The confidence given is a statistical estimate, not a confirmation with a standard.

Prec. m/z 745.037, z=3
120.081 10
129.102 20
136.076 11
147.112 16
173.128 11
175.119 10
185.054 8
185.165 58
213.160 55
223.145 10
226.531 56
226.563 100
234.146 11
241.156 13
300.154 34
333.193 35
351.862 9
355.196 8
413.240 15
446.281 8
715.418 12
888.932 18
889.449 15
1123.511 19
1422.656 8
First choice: VLEDPTGVLWHNFVNYDSK (probable, 90%)
Calculated monoisotopic mass: 2232.0851 Da
Bond coverage: 6 of 18
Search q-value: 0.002
Measured neutral mass: 2232.089 Da
Order not shown by the fragments: V1-L2, E3-D4, P5-V8, L9-W10, H11-D17
Matched peaks: y(1)+ = 147.11 | y(2)+ = 234.15 | y(9)+ = 1123.51 | y(11)+ = 1422.66 | y(15)++ = 888.93 | b(2)+ = 213.16 | y(1)-H2O+ = 129.10 | a(2)+ = 185.17 | internal PTGV = 355.20 | F immonium = 120.08 | Y immonium = 136.08

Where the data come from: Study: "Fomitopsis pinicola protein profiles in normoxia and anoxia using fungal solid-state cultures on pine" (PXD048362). The sample was obtained from Fomitopsis pinicola. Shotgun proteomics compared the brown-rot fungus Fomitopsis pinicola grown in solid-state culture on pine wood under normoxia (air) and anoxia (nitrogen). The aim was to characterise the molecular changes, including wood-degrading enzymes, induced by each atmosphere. Protease: trypsin. The data come from Orbitrap Exploris 480.